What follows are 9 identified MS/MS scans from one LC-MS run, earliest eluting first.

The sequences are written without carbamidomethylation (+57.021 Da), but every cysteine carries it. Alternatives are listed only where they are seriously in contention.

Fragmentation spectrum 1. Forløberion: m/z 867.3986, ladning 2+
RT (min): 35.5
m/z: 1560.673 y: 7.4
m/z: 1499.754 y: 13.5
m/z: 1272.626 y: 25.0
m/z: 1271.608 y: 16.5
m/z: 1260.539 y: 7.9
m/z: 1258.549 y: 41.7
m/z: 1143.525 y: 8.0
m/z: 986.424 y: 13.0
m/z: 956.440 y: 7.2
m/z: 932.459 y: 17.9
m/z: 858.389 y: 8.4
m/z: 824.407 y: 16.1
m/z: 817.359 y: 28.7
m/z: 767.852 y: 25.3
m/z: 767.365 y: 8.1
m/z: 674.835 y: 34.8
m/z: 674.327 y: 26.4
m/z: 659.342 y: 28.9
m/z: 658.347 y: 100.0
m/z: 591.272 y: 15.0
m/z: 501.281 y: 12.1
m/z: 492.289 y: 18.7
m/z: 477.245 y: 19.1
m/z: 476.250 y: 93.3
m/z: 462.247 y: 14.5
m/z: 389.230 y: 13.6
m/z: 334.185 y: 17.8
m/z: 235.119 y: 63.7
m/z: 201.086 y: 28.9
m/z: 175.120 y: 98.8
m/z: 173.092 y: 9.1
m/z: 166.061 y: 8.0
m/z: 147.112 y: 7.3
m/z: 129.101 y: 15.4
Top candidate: AEADSTSVRPEDATER, probability 90%
Mods: none; Elemental formula: C68H112N22O31; Explained intensity: 43%; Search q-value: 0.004
Assignments:
m/z: 1560.673 y: 7.4 ion: n/a
m/z: 1499.754 y: 13.5 ion: n/a
m/z: 1272.626 y: 25.0 ion: n/a
m/z: 1271.608 y: 16.5 ion: n/a
m/z: 1260.539 y: 7.9 ion: n/a
m/z: 1258.549 y: 41.7 ion: b12
m/z: 1143.525 y: 8.0 ion: b11
m/z: 986.424 y: 13.0 ion: n/a
m/z: 956.440 y: 7.2 ion: y8-NH3
m/z: 932.459 y: 17.9 ion: n/a
m/z: 858.389 y: 8.4 ion: precursor-H2O^2
m/z: 824.407 y: 16.1 ion: n/a
m/z: 817.359 y: 28.7 ion: y7
m/z: 767.852 y: 25.3 ion: n/a
m/z: 767.365 y: 8.1 ion: y14^2
m/z: 674.835 y: 34.8 ion: n/a
m/z: 674.327 y: 26.4 ion: y12^2
m/z: 659.342 y: 28.9 ion: n/a
m/z: 658.347 y: 100.0 ion: n/a
m/z: 591.272 y: 15.0 ion: y5
m/z: 501.281 y: 12.1 ion: n/a
m/z: 492.289 y: 18.7 ion: n/a
m/z: 477.245 y: 19.1 ion: n/a
m/z: 476.250 y: 93.3 ion: y4
m/z: 462.247 y: 14.5 ion: n/a
m/z: 389.230 y: 13.6 ion: n/a
m/z: 334.185 y: 17.8 ion: n/a
m/z: 235.119 y: 63.7 ion: n/a
m/z: 201.086 y: 28.9 ion: b2
m/z: 175.120 y: 98.8 ion: y1
m/z: 173.092 y: 9.1 ion: a2
m/z: 166.061 y: 8.0 ion: n/a
m/z: 147.112 y: 7.3 ion: n/a
m/z: 129.101 y: 15.4 ion: n/a

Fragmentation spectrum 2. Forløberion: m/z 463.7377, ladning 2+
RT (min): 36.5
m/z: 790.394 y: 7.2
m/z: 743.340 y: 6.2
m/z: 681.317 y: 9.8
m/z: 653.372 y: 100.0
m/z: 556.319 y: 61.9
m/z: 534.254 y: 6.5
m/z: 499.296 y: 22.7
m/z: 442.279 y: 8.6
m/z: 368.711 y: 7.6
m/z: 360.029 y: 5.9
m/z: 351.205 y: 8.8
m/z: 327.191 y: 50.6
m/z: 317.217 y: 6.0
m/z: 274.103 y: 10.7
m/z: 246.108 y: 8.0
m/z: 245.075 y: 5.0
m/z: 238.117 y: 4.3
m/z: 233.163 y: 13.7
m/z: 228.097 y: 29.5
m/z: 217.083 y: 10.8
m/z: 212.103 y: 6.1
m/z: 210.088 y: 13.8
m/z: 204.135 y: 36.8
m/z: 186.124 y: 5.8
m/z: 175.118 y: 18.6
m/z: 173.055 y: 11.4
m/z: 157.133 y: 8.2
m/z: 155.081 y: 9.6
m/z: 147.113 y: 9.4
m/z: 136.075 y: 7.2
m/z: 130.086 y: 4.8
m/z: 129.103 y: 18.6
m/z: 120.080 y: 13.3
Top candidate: DGTPGGPGIR, probability 99%
Mods: none; Elemental formula: C38H63N13O14; Explained intensity: 58%; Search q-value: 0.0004; Species: Rattus norvegicus
Assignments:
m/z: 790.394 y: 7.2 ion: n/a
m/z: 743.340 y: 6.2 ion: n/a
m/z: 681.317 y: 9.8 ion: n/a
m/z: 653.372 y: 100.0 ion: y7
m/z: 556.319 y: 61.9 ion: y6
m/z: 534.254 y: 6.5 ion: n/a
m/z: 499.296 y: 22.7 ion: y5
m/z: 442.279 y: 8.6 ion: y4
m/z: 368.711 y: 7.6 ion: y8-H2O^2
m/z: 360.029 y: 5.9 ion: n/a
m/z: 351.205 y: 8.8 ion: n/a
m/z: 327.191 y: 50.6 ion: y7^2
m/z: 317.217 y: 6.0 ion: n/a
m/z: 274.103 y: 10.7 ion: b3
m/z: 246.108 y: 8.0 ion: a3
m/z: 245.075 y: 5.0 ion: n/a
m/z: 238.117 y: 4.3 ion: n/a
m/z: 233.163 y: 13.7 ion: n/a
m/z: 228.097 y: 29.5 ion: n/a
m/z: 217.083 y: 10.8 ion: n/a
m/z: 212.103 y: 6.1 ion: int. PGG
m/z: 210.088 y: 13.8 ion: n/a
m/z: 204.135 y: 36.8 ion: n/a
m/z: 186.124 y: 5.8 ion: n/a
m/z: 175.118 y: 18.6 ion: y1
m/z: 173.055 y: 11.4 ion: b2
m/z: 157.133 y: 8.2 ion: n/a
m/z: 155.081 y: 9.6 ion: int. PG
m/z: 147.113 y: 9.4 ion: n/a
m/z: 136.075 y: 7.2 ion: n/a
m/z: 130.086 y: 4.8 ion: n/a
m/z: 129.103 y: 18.6 ion: n/a
m/z: 120.080 y: 13.3 ion: n/a

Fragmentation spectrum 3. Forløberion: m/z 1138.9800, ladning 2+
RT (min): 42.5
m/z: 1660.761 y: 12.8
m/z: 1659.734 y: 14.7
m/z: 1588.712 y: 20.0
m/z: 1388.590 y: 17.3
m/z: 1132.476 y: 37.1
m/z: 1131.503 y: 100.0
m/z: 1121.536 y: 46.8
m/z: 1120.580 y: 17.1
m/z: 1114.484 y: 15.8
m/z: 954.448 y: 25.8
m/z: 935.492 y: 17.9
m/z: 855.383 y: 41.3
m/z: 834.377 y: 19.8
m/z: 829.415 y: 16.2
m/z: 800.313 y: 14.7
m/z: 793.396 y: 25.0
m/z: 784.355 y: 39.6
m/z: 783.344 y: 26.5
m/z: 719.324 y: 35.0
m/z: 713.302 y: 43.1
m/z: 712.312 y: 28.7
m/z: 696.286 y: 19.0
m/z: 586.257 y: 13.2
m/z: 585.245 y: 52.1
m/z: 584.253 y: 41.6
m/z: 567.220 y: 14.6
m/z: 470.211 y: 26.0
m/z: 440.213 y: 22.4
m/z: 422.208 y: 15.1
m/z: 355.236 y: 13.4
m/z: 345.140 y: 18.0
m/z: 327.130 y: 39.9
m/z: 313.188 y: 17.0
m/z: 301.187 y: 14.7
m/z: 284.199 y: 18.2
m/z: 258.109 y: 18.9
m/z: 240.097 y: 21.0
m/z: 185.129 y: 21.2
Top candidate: EQSICAAEEQPAEDGQSDANK, probability 90%
Mods: only the fixed ones; Elemental formula: C89H141N27O41S; Explained intensity: 30%; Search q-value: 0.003; Species: Rattus norvegicus
Assignments:
m/z: 1660.761 y: 12.8 ion: n/a
m/z: 1659.734 y: 14.7 ion: y16
m/z: 1588.712 y: 20.0 ion: n/a
m/z: 1388.590 y: 17.3 ion: y13
m/z: 1132.476 y: 37.1 ion: n/a
m/z: 1131.503 y: 100.0 ion: y11
m/z: 1121.536 y: 46.8 ion: n/a
m/z: 1120.580 y: 17.1 ion: n/a
m/z: 1114.484 y: 15.8 ion: y11-NH3
m/z: 954.448 y: 25.8 ion: n/a
m/z: 935.492 y: 17.9 ion: n/a
m/z: 855.383 y: 41.3 ion: n/a
m/z: 834.377 y: 19.8 ion: n/a
m/z: 829.415 y: 16.2 ion: n/a
m/z: 800.313 y: 14.7 ion: n/a
m/z: 793.396 y: 25.0 ion: n/a
m/z: 784.355 y: 39.6 ion: n/a
m/z: 783.344 y: 26.5 ion: n/a
m/z: 719.324 y: 35.0 ion: y7
m/z: 713.302 y: 43.1 ion: n/a
m/z: 712.312 y: 28.7 ion: n/a
m/z: 696.286 y: 19.0 ion: n/a
m/z: 586.257 y: 13.2 ion: n/a
m/z: 585.245 y: 52.1 ion: n/a
m/z: 584.253 y: 41.6 ion: n/a
m/z: 567.220 y: 14.6 ion: n/a
m/z: 470.211 y: 26.0 ion: n/a
m/z: 440.213 y: 22.4 ion: b4-H2O
m/z: 422.208 y: 15.1 ion: n/a
m/z: 355.236 y: 13.4 ion: n/a
m/z: 345.140 y: 18.0 ion: b3
m/z: 327.130 y: 39.9 ion: b3-H2O
m/z: 313.188 y: 17.0 ion: n/a
m/z: 301.187 y: 14.7 ion: n/a
m/z: 284.199 y: 18.2 ion: n/a
m/z: 258.109 y: 18.9 ion: b2
m/z: 240.097 y: 21.0 ion: b2-H2O
m/z: 185.129 y: 21.2 ion: n/a

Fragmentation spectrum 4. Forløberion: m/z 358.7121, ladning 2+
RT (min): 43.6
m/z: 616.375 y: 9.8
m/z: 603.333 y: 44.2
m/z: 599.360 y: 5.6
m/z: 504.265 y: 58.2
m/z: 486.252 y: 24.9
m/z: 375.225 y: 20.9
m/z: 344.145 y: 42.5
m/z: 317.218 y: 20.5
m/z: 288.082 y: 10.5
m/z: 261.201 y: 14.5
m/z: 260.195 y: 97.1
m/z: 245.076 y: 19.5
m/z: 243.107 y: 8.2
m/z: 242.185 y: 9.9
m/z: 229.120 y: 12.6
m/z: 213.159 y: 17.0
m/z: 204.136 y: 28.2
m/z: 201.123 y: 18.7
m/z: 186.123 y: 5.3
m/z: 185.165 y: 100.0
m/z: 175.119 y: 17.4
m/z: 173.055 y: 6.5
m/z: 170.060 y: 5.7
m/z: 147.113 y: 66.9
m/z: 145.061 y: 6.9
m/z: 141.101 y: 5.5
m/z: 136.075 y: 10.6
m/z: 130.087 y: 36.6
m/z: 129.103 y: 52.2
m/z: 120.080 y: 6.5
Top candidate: KGGRGGGK, probability 90%
Mods: none; Elemental formula: C28H53N13O9; Explained intensity: 24%; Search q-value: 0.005
Assignments:
m/z: 616.375 y: 9.8 ion: n/a
m/z: 603.333 y: 44.2 ion: n/a
m/z: 599.360 y: 5.6 ion: n/a
m/z: 504.265 y: 58.2 ion: n/a
m/z: 486.252 y: 24.9 ion: n/a
m/z: 375.225 y: 20.9 ion: n/a
m/z: 344.145 y: 42.5 ion: n/a
m/z: 317.218 y: 20.5 ion: n/a
m/z: 288.082 y: 10.5 ion: n/a
m/z: 261.201 y: 14.5 ion: n/a
m/z: 260.195 y: 97.1 ion: n/a
m/z: 245.076 y: 19.5 ion: n/a
m/z: 243.107 y: 8.2 ion: n/a
m/z: 242.185 y: 9.9 ion: n/a
m/z: 229.120 y: 12.6 ion: n/a
m/z: 213.159 y: 17.0 ion: n/a
m/z: 204.136 y: 28.2 ion: y2
m/z: 201.123 y: 18.7 ion: n/a
m/z: 186.123 y: 5.3 ion: b2
m/z: 185.165 y: 100.0 ion: n/a
m/z: 175.119 y: 17.4 ion: n/a
m/z: 173.055 y: 6.5 ion: n/a
m/z: 170.060 y: 5.7 ion: n/a
m/z: 147.113 y: 66.9 ion: y1
m/z: 145.061 y: 6.9 ion: n/a
m/z: 141.101 y: 5.5 ion: n/a
m/z: 136.075 y: 10.6 ion: n/a
m/z: 130.087 y: 36.6 ion: y1-NH3
m/z: 129.103 y: 52.2 ion: y1-H2O
m/z: 120.080 y: 6.5 ion: n/a

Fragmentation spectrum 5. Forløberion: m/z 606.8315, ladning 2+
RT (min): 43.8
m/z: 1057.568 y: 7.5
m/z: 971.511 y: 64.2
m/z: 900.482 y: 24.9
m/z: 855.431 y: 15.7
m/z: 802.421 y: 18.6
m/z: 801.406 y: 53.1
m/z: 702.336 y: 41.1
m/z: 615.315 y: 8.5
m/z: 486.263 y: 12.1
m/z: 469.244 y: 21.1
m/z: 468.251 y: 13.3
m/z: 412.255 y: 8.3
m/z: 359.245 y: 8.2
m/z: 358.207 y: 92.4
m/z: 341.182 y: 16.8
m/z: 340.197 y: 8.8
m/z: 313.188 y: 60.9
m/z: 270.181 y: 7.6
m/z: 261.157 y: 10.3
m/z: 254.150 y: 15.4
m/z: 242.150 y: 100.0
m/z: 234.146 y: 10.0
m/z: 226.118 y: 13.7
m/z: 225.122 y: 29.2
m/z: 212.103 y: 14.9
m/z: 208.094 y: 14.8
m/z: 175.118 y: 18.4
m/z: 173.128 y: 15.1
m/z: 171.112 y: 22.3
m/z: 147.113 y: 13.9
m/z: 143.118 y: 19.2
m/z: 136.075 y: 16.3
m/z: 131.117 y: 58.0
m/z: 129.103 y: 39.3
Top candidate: LQAVVSEQPNK, probability 99%
Mods: none; Elemental formula: C52H89N15O18; Explained intensity: 76%; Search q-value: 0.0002; Species: Rattus norvegicus
Assignments:
m/z: 1057.568 y: 7.5 ion: n/a
m/z: 971.511 y: 64.2 ion: y9
m/z: 900.482 y: 24.9 ion: y8
m/z: 855.431 y: 15.7 ion: n/a
m/z: 802.421 y: 18.6 ion: n/a
m/z: 801.406 y: 53.1 ion: y7
m/z: 702.336 y: 41.1 ion: y6
m/z: 615.315 y: 8.5 ion: y5
m/z: 486.263 y: 12.1 ion: y4
m/z: 469.244 y: 21.1 ion: y4-NH3
m/z: 468.251 y: 13.3 ion: n/a
m/z: 412.255 y: 8.3 ion: b4
m/z: 359.245 y: 8.2 ion: n/a
m/z: 358.207 y: 92.4 ion: y3
m/z: 341.182 y: 16.8 ion: y3-NH3
m/z: 340.197 y: 8.8 ion: y3-H2O
m/z: 313.188 y: 60.9 ion: b3
m/z: 270.181 y: 7.6 ion: int. AVV
m/z: 261.157 y: 10.3 ion: y2
m/z: 254.150 y: 15.4 ion: n/a
m/z: 242.150 y: 100.0 ion: b2
m/z: 234.146 y: 10.0 ion: n/a
m/z: 226.118 y: 13.7 ion: int. QP
m/z: 225.122 y: 29.2 ion: b2-NH3
m/z: 212.103 y: 14.9 ion: int. PN
m/z: 208.094 y: 14.8 ion: n/a
m/z: 175.118 y: 18.4 ion: n/a
m/z: 173.128 y: 15.1 ion: n/a
m/z: 171.112 y: 22.3 ion: int. AV
m/z: 147.113 y: 13.9 ion: y1
m/z: 143.118 y: 19.2 ion: int. AV-CO
m/z: 136.075 y: 16.3 ion: n/a
m/z: 131.117 y: 58.0 ion: n/a
m/z: 129.103 y: 39.3 ion: y1-H2O

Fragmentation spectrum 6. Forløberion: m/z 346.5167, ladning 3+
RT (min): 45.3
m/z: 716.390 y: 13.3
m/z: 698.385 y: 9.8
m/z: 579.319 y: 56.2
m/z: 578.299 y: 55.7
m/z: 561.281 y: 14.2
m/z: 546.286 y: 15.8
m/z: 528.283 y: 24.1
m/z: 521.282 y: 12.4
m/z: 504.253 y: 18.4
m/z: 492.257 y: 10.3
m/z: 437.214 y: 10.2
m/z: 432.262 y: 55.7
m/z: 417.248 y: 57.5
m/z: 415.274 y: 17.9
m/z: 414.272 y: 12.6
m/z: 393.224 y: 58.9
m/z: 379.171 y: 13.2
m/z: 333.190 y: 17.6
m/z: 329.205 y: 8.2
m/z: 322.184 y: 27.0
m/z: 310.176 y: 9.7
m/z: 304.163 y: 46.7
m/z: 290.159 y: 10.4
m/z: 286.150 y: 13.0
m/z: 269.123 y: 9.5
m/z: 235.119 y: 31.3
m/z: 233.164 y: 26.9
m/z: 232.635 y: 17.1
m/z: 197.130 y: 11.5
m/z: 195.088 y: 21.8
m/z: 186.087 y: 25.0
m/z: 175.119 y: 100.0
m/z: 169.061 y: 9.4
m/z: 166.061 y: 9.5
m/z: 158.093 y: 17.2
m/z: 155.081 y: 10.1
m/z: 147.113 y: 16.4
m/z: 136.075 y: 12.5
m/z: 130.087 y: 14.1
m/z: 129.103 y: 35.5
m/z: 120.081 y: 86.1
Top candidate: SPHGLELER, probability 99%
Mods: none; Elemental formula: C44H72N14O15; Explained intensity: 32%; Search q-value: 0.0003; Species: Rattus norvegicus
Assignments:
m/z: 716.390 y: 13.3 ion: y6
m/z: 698.385 y: 9.8 ion: y6-H2O
m/z: 579.319 y: 56.2 ion: n/a
m/z: 578.299 y: 55.7 ion: n/a
m/z: 561.281 y: 14.2 ion: n/a
m/z: 546.286 y: 15.8 ion: y4
m/z: 528.283 y: 24.1 ion: y4-H2O
m/z: 521.282 y: 12.4 ion: n/a
m/z: 504.253 y: 18.4 ion: n/a
m/z: 492.257 y: 10.3 ion: b5
m/z: 437.214 y: 10.2 ion: int. HGLE
m/z: 432.262 y: 55.7 ion: n/a
m/z: 417.248 y: 57.5 ion: y3
m/z: 415.274 y: 17.9 ion: n/a
m/z: 414.272 y: 12.6 ion: n/a
m/z: 393.224 y: 58.9 ion: n/a
m/z: 379.171 y: 13.2 ion: b4
m/z: 333.190 y: 17.6 ion: n/a
m/z: 329.205 y: 8.2 ion: n/a
m/z: 322.184 y: 27.0 ion: n/a
m/z: 310.176 y: 9.7 ion: n/a
m/z: 304.163 y: 46.7 ion: y2
m/z: 290.159 y: 10.4 ion: n/a
m/z: 286.150 y: 13.0 ion: y2-H2O
m/z: 269.123 y: 9.5 ion: n/a
m/z: 235.119 y: 31.3 ion: n/a
m/z: 233.164 y: 26.9 ion: n/a
m/z: 232.635 y: 17.1 ion: n/a
m/z: 197.130 y: 11.5 ion: n/a
m/z: 195.088 y: 21.8 ion: n/a
m/z: 186.087 y: 25.0 ion: n/a
m/z: 175.119 y: 100.0 ion: y1
m/z: 169.061 y: 9.4 ion: n/a
m/z: 166.061 y: 9.5 ion: n/a
m/z: 158.093 y: 17.2 ion: y1-NH3
m/z: 155.081 y: 10.1 ion: n/a
m/z: 147.113 y: 16.4 ion: n/a
m/z: 136.075 y: 12.5 ion: n/a
m/z: 130.087 y: 14.1 ion: n/a
m/z: 129.103 y: 35.5 ion: n/a
m/z: 120.081 y: 86.1 ion: n/a

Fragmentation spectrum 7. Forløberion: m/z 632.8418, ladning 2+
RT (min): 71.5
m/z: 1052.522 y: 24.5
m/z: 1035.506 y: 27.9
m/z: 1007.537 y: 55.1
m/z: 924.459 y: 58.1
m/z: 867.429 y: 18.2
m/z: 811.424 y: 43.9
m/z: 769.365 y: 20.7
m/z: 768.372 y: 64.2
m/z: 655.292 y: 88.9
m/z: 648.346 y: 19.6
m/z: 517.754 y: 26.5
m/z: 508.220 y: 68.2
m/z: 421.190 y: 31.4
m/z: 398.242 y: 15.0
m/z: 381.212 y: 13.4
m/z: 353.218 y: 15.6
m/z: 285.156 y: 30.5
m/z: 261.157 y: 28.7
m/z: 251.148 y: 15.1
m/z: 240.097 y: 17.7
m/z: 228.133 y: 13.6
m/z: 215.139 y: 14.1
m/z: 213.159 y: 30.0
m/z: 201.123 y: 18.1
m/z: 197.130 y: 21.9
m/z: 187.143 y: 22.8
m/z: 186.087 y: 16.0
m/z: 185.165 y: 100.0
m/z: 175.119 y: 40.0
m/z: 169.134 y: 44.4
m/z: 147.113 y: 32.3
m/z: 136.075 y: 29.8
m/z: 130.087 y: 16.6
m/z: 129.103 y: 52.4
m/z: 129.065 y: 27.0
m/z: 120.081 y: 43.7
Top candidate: LVQGVIFSCGGK, probability 99%
Mods: only the fixed ones; Elemental formula: C56H93N15O16S; Explained intensity: 66%; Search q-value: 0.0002; Species: Rattus norvegicus
Assignments:
m/z: 1052.522 y: 24.5 ion: y10
m/z: 1035.506 y: 27.9 ion: y10-NH3
m/z: 1007.537 y: 55.1 ion: n/a
m/z: 924.459 y: 58.1 ion: y9
m/z: 867.429 y: 18.2 ion: y8
m/z: 811.424 y: 43.9 ion: n/a
m/z: 769.365 y: 20.7 ion: n/a
m/z: 768.372 y: 64.2 ion: y7
m/z: 655.292 y: 88.9 ion: y6
m/z: 648.346 y: 19.6 ion: n/a
m/z: 517.754 y: 26.5 ion: y10-H2O^2
m/z: 508.220 y: 68.2 ion: y5
m/z: 421.190 y: 31.4 ion: y4
m/z: 398.242 y: 15.0 ion: b4
m/z: 381.212 y: 13.4 ion: b4-NH3
m/z: 353.218 y: 15.6 ion: n/a
m/z: 285.156 y: 30.5 ion: int. VQG
m/z: 261.157 y: 28.7 ion: y3
m/z: 251.148 y: 15.1 ion: n/a
m/z: 240.097 y: 17.7 ion: n/a
m/z: 228.133 y: 13.6 ion: int. VQ
m/z: 215.139 y: 14.1 ion: n/a
m/z: 213.159 y: 30.0 ion: b2
m/z: 201.123 y: 18.1 ion: n/a
m/z: 197.130 y: 21.9 ion: n/a
m/z: 187.143 y: 22.8 ion: n/a
m/z: 186.087 y: 16.0 ion: int. QG
m/z: 185.165 y: 100.0 ion: a2
m/z: 175.119 y: 40.0 ion: n/a
m/z: 169.134 y: 44.4 ion: n/a
m/z: 147.113 y: 32.3 ion: y1
m/z: 136.075 y: 29.8 ion: n/a
m/z: 130.087 y: 16.6 ion: y1-NH3
m/z: 129.103 y: 52.4 ion: y1-H2O
m/z: 129.065 y: 27.0 ion: n/a
m/z: 120.081 y: 43.7 ion: immonium F

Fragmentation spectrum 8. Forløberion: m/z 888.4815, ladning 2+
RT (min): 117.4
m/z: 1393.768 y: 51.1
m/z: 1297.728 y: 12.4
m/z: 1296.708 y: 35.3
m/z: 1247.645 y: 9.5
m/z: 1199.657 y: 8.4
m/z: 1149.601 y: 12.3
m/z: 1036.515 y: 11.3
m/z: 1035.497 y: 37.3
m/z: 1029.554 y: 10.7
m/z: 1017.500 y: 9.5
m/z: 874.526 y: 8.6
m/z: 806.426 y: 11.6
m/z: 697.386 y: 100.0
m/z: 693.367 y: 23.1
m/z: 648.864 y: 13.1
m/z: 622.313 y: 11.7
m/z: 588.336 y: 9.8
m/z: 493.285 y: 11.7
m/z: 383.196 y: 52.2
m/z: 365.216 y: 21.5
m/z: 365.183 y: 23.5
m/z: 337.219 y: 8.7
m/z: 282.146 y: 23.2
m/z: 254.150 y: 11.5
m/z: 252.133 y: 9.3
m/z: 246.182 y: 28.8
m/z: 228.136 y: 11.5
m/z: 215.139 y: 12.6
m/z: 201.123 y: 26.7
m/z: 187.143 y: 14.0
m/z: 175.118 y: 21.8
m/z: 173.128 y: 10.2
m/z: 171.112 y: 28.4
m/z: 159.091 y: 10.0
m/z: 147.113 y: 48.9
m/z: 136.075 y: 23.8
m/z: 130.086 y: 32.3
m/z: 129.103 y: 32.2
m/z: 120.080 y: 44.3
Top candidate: [Gln->pyro-Glu]-QAVTPPGLQEAINDLVK, probability 99%
Mods: cyclisation to pyroglutamate on the N-terminus; Elemental formula: C79H130N20O26; Explained intensity: 67%; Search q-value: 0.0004; Species: Rattus norvegicus
Assignments:
m/z: 1393.768 y: 51.1 ion: y13
m/z: 1297.728 y: 12.4 ion: n/a
m/z: 1296.708 y: 35.3 ion: y12
m/z: 1247.645 y: 9.5 ion: n/a
m/z: 1199.657 y: 8.4 ion: y11
m/z: 1149.601 y: 12.3 ion: n/a
m/z: 1036.515 y: 11.3 ion: n/a
m/z: 1035.497 y: 37.3 ion: n/a
m/z: 1029.554 y: 10.7 ion: y9
m/z: 1017.500 y: 9.5 ion: n/a
m/z: 874.526 y: 8.6 ion: n/a
m/z: 806.426 y: 11.6 ion: n/a
m/z: 697.386 y: 100.0 ion: y13^2
m/z: 693.367 y: 23.1 ion: n/a
m/z: 648.864 y: 13.1 ion: y12^2
m/z: 622.313 y: 11.7 ion: n/a
m/z: 588.336 y: 9.8 ion: y5
m/z: 493.285 y: 11.7 ion: n/a
m/z: 383.196 y: 52.2 ion: b4
m/z: 365.216 y: 21.5 ion: int. PPGL
m/z: 365.183 y: 23.5 ion: b4-H2O
m/z: 337.219 y: 8.7 ion: n/a
m/z: 282.146 y: 23.2 ion: b3
m/z: 254.150 y: 11.5 ion: a3
m/z: 252.133 y: 9.3 ion: int. PPG
m/z: 246.182 y: 28.8 ion: y2
m/z: 228.136 y: 11.5 ion: int. IN
m/z: 215.139 y: 12.6 ion: n/a
m/z: 201.123 y: 26.7 ion: int. VT
m/z: 187.143 y: 14.0 ion: n/a
m/z: 175.118 y: 21.8 ion: n/a
m/z: 173.128 y: 10.2 ion: int. VT-CO
m/z: 171.112 y: 28.4 ion: int. AV
m/z: 159.091 y: 10.0 ion: n/a
m/z: 147.113 y: 48.9 ion: y1
m/z: 136.075 y: 23.8 ion: n/a
m/z: 130.086 y: 32.3 ion: y1-NH3
m/z: 129.103 y: 32.2 ion: y1-H2O
m/z: 120.080 y: 44.3 ion: n/a

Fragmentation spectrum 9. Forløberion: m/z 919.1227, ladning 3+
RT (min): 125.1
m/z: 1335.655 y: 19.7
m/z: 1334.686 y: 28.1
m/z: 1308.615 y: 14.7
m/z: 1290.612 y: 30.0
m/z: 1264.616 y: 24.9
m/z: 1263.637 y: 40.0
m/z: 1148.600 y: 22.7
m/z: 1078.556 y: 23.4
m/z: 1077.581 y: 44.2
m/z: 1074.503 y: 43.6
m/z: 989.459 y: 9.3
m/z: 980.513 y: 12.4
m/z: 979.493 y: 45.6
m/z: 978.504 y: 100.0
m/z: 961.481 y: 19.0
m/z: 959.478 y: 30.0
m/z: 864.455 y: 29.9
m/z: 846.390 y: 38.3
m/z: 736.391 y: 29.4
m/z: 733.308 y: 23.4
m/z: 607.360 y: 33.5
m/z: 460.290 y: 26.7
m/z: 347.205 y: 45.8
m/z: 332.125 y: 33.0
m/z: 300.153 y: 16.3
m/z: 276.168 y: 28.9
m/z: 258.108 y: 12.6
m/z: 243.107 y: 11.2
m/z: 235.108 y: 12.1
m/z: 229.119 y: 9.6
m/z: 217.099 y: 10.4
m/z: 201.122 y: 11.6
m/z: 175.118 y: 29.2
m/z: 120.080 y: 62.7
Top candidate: APSYGAGELLDFSLADAVNQEFLATR, probability 99%
Mods: none; Elemental formula: C123H187N31O41; Explained intensity: 81%; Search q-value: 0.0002; Species: Rattus norvegicus
Assignments:
m/z: 1335.655 y: 19.7 ion: n/a
m/z: 1334.686 y: 28.1 ion: y12
m/z: 1308.615 y: 14.7 ion: b13
m/z: 1290.612 y: 30.0 ion: b13-H2O
m/z: 1264.616 y: 24.9 ion: n/a
m/z: 1263.637 y: 40.0 ion: y11
m/z: 1148.600 y: 22.7 ion: y10
m/z: 1078.556 y: 23.4 ion: n/a
m/z: 1077.581 y: 44.2 ion: y9
m/z: 1074.503 y: 43.6 ion: b11
m/z: 989.459 y: 9.3 ion: n/a
m/z: 980.513 y: 12.4 ion: n/a
m/z: 979.493 y: 45.6 ion: n/a
m/z: 978.504 y: 100.0 ion: y8
m/z: 961.481 y: 19.0 ion: y8-NH3
m/z: 959.478 y: 30.0 ion: b10
m/z: 864.455 y: 29.9 ion: y7
m/z: 846.390 y: 38.3 ion: b9
m/z: 736.391 y: 29.4 ion: y6
m/z: 733.308 y: 23.4 ion: b8
m/z: 607.360 y: 33.5 ion: y5
m/z: 460.290 y: 26.7 ion: y4
m/z: 347.205 y: 45.8 ion: y3
m/z: 332.125 y: 33.0 ion: n/a
m/z: 300.153 y: 16.3 ion: n/a
m/z: 276.168 y: 28.9 ion: y2
m/z: 258.108 y: 12.6 ion: int. QE
m/z: 243.107 y: 11.2 ion: int. NQ
m/z: 235.108 y: 12.1 ion: int. FS
m/z: 229.119 y: 9.6 ion: int. LD
m/z: 217.099 y: 10.4 ion: int. FS-H2O
m/z: 201.122 y: 11.6 ion: int. SL
m/z: 175.118 y: 29.2 ion: y1
m/z: 120.080 y: 62.7 ion: immonium F

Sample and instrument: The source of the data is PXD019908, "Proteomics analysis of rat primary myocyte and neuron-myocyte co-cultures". Sample species: Rattus norvegicus. Sample details: material: neonatal cardiomyocyte and sympathetic neuron co-culture cells; treatment: co-culture with sympathetic stellate neurons. Proteolysis was carried out with trypsin. The peptides were measured on Q Exactive.